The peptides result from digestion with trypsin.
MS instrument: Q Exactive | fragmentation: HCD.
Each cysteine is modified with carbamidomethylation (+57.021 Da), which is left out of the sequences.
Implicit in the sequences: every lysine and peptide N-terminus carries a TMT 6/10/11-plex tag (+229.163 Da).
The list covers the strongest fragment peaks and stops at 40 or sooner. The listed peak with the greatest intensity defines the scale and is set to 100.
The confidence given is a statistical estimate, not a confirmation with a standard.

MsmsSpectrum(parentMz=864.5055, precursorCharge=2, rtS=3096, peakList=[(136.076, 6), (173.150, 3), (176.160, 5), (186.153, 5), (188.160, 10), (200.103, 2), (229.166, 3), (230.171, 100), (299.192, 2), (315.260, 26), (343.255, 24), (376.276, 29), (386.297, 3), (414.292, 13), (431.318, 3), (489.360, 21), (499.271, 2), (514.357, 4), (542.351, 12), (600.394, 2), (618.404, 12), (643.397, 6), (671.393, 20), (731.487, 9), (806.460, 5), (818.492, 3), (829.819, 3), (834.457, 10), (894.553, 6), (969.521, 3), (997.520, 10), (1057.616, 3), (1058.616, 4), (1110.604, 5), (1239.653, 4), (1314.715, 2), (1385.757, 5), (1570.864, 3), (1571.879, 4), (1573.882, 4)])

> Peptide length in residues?
A total of 10 residues.

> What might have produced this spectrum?
  IAQEYYLELK: almost certain, 99%

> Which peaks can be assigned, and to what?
{"136.076": "Imm-Y", "200.103": "int AQ", "230.171": "cleaved tag", "315.260": "a1", "343.255": "b1", "376.276": "y1", "386.297": "a2", "414.292": "b2", "489.360": "y2", "514.357": "a3", "542.351": "b3", "600.394": "y3-H2O", "618.404": "y3", "643.397": "a4", "671.393": "b4", "731.487": "y4", "806.460": "a5", "834.457": "b5", "894.553": "y5", "969.521": "a6", "997.520": "b6", "1057.616": "y6", "1058.616": "y6 isotope", "1110.604": "b7", "1239.653": "b8", "1314.715": "y8", "1385.757": "y9"}

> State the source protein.
NADH dehydrogenase [ubiquinone] 1 alpha subcomplex assembly factor 4 (Ndufaf4, Q9D1H6), residues 136 to 145.